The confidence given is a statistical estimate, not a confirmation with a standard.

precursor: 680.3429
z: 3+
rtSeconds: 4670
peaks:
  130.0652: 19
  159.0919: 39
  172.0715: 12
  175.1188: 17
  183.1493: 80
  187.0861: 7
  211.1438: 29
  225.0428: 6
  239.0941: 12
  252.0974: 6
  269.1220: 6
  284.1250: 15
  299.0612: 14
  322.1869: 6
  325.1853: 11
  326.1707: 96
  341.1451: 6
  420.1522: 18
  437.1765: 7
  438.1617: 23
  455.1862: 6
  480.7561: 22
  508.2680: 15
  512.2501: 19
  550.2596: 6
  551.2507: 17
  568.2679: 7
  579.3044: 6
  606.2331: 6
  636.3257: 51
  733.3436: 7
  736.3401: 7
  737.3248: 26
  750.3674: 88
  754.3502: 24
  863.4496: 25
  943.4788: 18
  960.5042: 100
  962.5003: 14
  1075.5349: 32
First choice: NGPADIWPLDPLNGAWFR
Conf.: almost certain, 99%
Elemental formula: C96H135N25O25
Theoretical neutral mass: 2038.0061 Da
Precursor mass error: +0.4 ppm
Intensity explained: 90%
Backbone bonds with an ion: 14 of 17
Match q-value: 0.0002
Taxon: Felis catus
Observed mass: 2038.007 Da
Residues the ladder does not order: N1-G2, A4-D5, P8-L9
Marked peaks: {"Imm-W": 159.0919, "b2": 172.0715, "y1": 175.1188, "internal PL-CO": 183.1493, "internal PL": 211.1438, "b3-NH3": 252.0974, "b3": 269.1220, "internal PAD": 284.1250, "y2": 322.1869, "internal PLN": 325.1853, "internal PLD": 326.1707, "internal GPAD": 341.1451, "b5-H2O": 437.1765, "b5-NH3": 438.1617, "b5": 455.1862, "y8²⁺": 480.7561, "y3": 508.2680, "internal DIWP": 512.2501, "b6-H2O": 550.2596, "b6-NH3": 551.2507, "b6": 568.2679, "y4": 579.3044, "y5": 636.3257, "y6-NH3": 733.3436, "b7-H2O": 736.3401, "b7-NH3": 737.3248, "y6": 750.3674, "b7": 754.3502, "y7": 863.4496, "y8-NH3": 943.4788, "y8": 960.5042, "y9": 1075.5349}

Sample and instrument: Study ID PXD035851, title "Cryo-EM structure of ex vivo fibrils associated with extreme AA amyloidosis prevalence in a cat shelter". Sample origin: Felis catus. Conditions of this sample: strain: domestic short hair; material: kidney; health: AA amyloidosis with renal failure; setting: animal shelter. Proteolysis was carried out with trypsin. Peptides were fragmented with HCD and the spectra were recorded on Q Exactive.